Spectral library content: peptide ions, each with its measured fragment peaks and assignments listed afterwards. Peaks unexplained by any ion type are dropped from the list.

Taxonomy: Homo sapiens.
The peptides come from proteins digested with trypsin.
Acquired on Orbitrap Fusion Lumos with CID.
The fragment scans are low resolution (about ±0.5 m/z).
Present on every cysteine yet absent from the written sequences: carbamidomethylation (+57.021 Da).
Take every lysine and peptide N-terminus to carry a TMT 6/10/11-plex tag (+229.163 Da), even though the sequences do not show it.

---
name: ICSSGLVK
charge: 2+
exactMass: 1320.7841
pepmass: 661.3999
x: [315.3, 343.3, 376.3, 475.4, 503.4, 562.4, 572.4, 588.5, 590.4, 645.5, 646.5, 649.5, 652.5, 677.4, 716.4, 732.6, 734.5, 819.6, 847.5, 918.6, 946.6, 947.7, 961.6, 962.5, 979.6, 980.6]
int: [0.197, 0.325, 0.590, 0.354, 0.242, 0.063, 0.024, 0.101, 0.166, 0.290, 0.101, 0.071, 0.356, 0.133, 0.023, 0.252, 0.159, 0.428, 0.453, 0.044, 0.570, 0.024, 0.029, 0.055, 1.000, 0.038]
annotation: ["a1", "b1", "y1", "y2 or a2", "b2", "a3", "b3-H2O", "y3", "b3", "y4", "y4 13C", "a4", "parent-H2O^2+", "b4", "b5-H2O", "y5", "b5", "y6", "b6", "a7", "b7", "b7 13C", "y7-H2O", "y7-NH3", "y7", "y7 13C"]
ID confidence: 0.99

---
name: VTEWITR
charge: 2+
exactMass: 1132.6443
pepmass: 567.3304
x: [175.1, 259.1, 301.4, 329.3, 430.4, 531.5, 558.5, 575.4, 704.3, 745.4, 805.5, 858.6, 941.5, 959.6]
int: [0.139, 0.172, 0.203, 0.240, 0.127, 0.157, 1.000, 0.689, 0.136, 0.568, 0.569, 0.770, 0.079, 0.405]
annotation: ["y1", "y2-NH3", "a1", "b1", "b2", "a3", "parent-H2O^2+", "y4", "y5", "b4", "y6", "b5", "b6-H2O", "b6"]
ID confidence: 0.99